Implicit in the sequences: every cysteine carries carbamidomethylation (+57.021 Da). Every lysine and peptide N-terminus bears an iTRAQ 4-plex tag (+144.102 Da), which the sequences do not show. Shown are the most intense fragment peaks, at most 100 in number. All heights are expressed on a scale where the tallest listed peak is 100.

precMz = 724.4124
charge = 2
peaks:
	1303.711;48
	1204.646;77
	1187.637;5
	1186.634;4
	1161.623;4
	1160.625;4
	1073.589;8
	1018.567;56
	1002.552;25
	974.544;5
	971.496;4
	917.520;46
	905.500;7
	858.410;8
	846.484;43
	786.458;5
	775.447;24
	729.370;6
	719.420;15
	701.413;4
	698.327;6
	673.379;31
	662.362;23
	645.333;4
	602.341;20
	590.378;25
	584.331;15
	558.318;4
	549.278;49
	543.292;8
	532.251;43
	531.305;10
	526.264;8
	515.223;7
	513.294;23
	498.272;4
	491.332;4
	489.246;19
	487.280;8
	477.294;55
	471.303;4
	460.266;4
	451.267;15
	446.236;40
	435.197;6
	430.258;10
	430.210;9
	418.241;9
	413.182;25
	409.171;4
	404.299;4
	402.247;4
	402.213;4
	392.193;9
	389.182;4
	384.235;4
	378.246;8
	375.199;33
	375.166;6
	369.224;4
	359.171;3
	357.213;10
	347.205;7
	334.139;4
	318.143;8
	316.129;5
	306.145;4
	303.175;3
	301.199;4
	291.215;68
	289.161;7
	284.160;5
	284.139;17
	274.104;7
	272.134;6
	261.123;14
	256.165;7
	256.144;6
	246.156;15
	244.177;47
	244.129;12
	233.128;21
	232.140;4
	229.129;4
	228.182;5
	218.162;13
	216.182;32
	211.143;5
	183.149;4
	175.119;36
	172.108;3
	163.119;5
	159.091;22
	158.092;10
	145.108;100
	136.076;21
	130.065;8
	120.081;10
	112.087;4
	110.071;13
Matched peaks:
mz,ion
112.09,imm R-NH3
136.08,imm Y
145.11,whole tag
158.09,y1-NH3
159.09,imm W
175.12,y1
183.15,internal LP-CO
211.14,internal LP
216.18,a1
232.14,y2
233.13,internal PY-CO
244.13,internal TAA
244.18,b1
256.17,internal AAL
261.12,internal PY
272.13,y3-NH3
289.16,y3
318.14,internal PYG
357.21,internal TAAL
359.17,internal WTA
375.17,internal PYGG
430.21,internal WTAA
430.26,b2
435.20,y4-NH3
513.29,b3-H2O
531.31,b3
532.25,y5-NH3
549.28,y5
584.33,b4-H2O
602.34,b4
645.33,y6-NH3
662.36,y6
673.38,b5
775.45,y7
786.46,b6
846.48,y8
917.52,y9
1018.57,y10
1186.63,y11-H2O
1187.64,y11-H2O iso1
1204.65,y11
Potential peptides:
- VWTAALLPYGGR - 99%
Formula: C66[13C]3H106N17[15N]O16; Precursor error: -0.2 ppm; Intensity explained: 57%; Bonds covered: 10 of 11; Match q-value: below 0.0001; Protein's organism: Mus musculus; Residues whose order the peaks leave open: P8-Y9

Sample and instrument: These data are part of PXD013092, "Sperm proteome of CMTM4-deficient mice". The sample analysed here came from Mus musculus. Digest: trypsin. Which instrument? Q Exactive.